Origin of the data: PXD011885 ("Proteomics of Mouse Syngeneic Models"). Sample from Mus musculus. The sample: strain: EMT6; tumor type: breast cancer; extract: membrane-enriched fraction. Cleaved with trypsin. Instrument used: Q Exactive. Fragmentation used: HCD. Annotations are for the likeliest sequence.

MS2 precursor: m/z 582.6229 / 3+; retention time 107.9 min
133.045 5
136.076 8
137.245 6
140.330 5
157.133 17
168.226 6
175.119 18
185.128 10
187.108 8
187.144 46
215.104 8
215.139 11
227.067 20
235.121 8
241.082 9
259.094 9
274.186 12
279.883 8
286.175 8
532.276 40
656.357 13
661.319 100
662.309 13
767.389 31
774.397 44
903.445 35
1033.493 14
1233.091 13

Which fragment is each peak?
175.119 [y(1) +R]; 274.186 [y(2) +V]; 532.276 [y(4) +EE]; 661.319 [y(5) +E]; 774.397 [y(6) +I]; 903.445 [y(7) +E]; 185.128 [b(2) +AI]; 157.133 [a(2)]; 286.175 [a(3)]; 187.144 [internal TL-CO]; 215.139 [internal TL]; 241.082 [internal EE-H2O]; 259.094 [internal EE]

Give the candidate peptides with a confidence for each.
AIEEGTLEEIEEEVR
Certainty: 0.99

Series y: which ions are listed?
y1, y2, y4, y5, y6 and y7.

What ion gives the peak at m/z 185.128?
For m/z 185.128, the assignment is b(2): the first 2 residues (AI), charge 1+.

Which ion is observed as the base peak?
Ion y(5) is the peak at m/z 661.319: the last 5 residues (EEEVR), charge 1+.

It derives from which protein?
SWI/SNF-related matrix-associated actin-dependent regulator of chromatin subfamily A member 4 (Smarca4, Q3TKT4), residues 1358 to 1372.